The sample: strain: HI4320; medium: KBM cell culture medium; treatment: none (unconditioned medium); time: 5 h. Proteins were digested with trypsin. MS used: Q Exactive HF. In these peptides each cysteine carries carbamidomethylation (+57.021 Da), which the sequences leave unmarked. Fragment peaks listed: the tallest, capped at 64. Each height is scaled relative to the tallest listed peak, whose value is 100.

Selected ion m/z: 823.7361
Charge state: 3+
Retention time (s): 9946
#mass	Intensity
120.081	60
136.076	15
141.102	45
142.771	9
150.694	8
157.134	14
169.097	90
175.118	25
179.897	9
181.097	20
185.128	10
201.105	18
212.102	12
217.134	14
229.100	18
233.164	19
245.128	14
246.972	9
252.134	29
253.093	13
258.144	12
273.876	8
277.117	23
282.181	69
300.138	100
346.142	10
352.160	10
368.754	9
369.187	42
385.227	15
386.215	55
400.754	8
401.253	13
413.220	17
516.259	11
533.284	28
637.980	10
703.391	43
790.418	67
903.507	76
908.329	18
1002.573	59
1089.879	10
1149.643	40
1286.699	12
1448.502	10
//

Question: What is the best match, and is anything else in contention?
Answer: MPALFESYEDHFVLSGLFPNR (prob. 0.99)

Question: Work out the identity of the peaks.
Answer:
  120.081 Imm-F
  136.076 Imm-Y
  141.102 internal PA-CO
  157.134 internal AL-CO
  169.097 internal PA
  175.118 y1
  185.128 internal AL
  201.105 a2
  212.102 internal PN
  217.134 internal FP-CO
  229.100 b2
  245.128 internal FP
  253.093 internal DH
  258.144 internal LSG
  277.117 internal FE
  282.181 internal PAL
  300.138 b3
  369.187 y3-NH3
  385.227 a4
  386.215 y3
  413.220 b4
  516.259 y4-NH3
  533.284 y4
  703.391 y6
  790.418 y7
  903.507 y8
  1002.573 y9
  1149.643 y10
  1286.699 y11

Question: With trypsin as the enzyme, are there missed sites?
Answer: No site was missed.

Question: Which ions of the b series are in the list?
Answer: b2, b3 and b4.